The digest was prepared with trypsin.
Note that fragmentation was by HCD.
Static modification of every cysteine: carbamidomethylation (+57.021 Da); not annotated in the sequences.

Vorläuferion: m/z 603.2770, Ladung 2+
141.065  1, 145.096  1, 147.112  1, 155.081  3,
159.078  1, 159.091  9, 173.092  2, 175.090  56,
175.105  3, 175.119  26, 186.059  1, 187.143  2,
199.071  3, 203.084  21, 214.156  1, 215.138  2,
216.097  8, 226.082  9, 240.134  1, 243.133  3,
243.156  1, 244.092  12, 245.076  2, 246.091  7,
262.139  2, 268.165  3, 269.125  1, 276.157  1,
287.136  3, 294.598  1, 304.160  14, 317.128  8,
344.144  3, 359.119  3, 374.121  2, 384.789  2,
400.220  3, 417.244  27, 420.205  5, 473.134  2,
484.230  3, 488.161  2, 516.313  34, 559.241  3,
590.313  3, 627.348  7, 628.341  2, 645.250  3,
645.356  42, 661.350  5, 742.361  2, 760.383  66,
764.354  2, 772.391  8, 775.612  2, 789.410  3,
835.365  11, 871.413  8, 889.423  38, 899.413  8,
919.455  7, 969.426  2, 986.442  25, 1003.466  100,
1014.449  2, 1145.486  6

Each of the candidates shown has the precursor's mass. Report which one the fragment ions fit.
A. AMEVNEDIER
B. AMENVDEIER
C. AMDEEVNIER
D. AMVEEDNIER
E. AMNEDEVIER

Answer: E
The matched b and y ions number 5 for A, 6 for B, 5 for C, 5 for D and 10 for E.

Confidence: confident, 99%
Annotation: a2 = 175.09; y1 = 175.12; b2 = 203.08; internal IE-CO = 215.14; internal NE-CO = 216.10; internal NE-H2O = 226.08; internal IE = 243.13; internal NE = 244.09; internal ED = 245.08; internal MN = 246.09; y2-NH3 = 287.14; y2 = 304.16; b3 = 317.13; internal DEV = 344.14; internal NED = 359.12; internal EDE = 374.12; y3-NH3 = 400.22; y3 = 417.24; internal NEDE = 488.16; y4 = 516.31; y9-NH3++ = 559.24; y5-H2O = 627.35; y5 = 645.36; y6 = 760.38; y7-H2O = 871.41; y7 = 889.42; y8-NH3 = 986.44; y8 = 1003.47